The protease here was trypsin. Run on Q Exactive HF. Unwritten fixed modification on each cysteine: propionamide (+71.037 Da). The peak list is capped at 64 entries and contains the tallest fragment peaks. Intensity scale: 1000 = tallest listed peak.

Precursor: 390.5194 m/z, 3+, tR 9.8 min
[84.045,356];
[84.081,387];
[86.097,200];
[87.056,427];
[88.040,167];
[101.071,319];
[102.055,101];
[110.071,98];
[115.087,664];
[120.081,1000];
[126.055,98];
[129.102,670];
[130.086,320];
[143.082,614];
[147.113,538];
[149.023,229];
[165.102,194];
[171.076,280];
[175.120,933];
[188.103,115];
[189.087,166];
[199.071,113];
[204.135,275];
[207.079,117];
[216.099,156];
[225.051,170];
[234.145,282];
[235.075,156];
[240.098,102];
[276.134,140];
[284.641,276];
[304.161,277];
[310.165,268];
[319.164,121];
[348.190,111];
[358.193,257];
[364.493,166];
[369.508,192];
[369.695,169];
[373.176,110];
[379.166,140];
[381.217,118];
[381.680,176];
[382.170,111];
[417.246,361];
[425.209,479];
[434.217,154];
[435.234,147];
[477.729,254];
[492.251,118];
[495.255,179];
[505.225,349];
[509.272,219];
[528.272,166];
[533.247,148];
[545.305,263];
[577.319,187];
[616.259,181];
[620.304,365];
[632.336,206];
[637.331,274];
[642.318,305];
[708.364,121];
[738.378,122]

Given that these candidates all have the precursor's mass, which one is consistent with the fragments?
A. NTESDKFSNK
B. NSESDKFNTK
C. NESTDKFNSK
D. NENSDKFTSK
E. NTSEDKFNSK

Choice E, NTSEDKFNSK.

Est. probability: 99%
Assigned peaks:
y1 +K	147.113
y2 +S	234.145
y3 +N	348.190
y4 +F	495.255
y6 +DK	738.378
y6++	369.695
y7++ +E	434.217
y8++ +S	477.729
b2 +NT	216.099
y1-H2O	129.102
y1-NH3	130.086
y7-H2O++	425.209
b2-NH3	199.071
a1	87.056
a2	188.103
Imm-E-H2O	84.045
Imm-K-NH3	84.081
Imm-D	88.040
Imm-E	102.055
Imm-F	120.081